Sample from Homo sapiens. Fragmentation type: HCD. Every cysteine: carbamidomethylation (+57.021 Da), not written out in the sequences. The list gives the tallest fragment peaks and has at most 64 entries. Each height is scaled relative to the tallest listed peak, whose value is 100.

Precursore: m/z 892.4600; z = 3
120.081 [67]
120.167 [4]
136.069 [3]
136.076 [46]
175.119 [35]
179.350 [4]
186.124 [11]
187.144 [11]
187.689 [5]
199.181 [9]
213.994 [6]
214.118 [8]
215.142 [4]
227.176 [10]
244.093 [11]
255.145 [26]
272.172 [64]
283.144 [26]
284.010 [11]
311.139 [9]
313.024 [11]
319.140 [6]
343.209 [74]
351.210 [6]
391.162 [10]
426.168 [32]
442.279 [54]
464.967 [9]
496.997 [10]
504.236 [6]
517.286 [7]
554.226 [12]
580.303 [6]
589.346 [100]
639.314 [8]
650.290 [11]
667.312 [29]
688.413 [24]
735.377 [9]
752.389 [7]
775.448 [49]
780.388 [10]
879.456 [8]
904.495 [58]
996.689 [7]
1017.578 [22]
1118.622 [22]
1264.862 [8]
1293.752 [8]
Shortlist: {"YFDQILVNVGNFFTLESVFVAPR": "fairly high, 90%"}
Modifications: none; Error: -8.0 ppm; Explained intensity: 86%; Bond coverage: 16 of 22; Source protein: Cerebellin-4 (CBLN4, Q9NTU7); Protein positions: 94-116; Neutral mass: 2674.358 Da; Order not shown by the fragments: Y1-F2, N8-F13
Fragment annotation: y1 at 175.119 | y2 at 272.172 | y3 at 343.209 | y4 at 442.279 | y5 at 589.346 | y6 at 688.413 | y7 at 775.448 | y8 at 904.495 | y9 at 1017.578 | y10 at 1118.622 | b2 at 311.139 | b3 at 426.168 | b4 at 554.226 | b5 at 667.312 | b6 at 780.388 | b7 at 879.456 | y2-NH3 at 255.145 | b5-NH3 at 650.290 | a2 at 283.144 | a5 at 639.314 | VN-CO internal at 186.124 | IL-CO internal at 199.181 | VN internal at 214.118 | IL internal at 227.176 | DQ internal at 244.093 | GNF internal at 319.140 | FDQ internal at 391.162 | immonium F at 120.081 | immonium Y at 136.076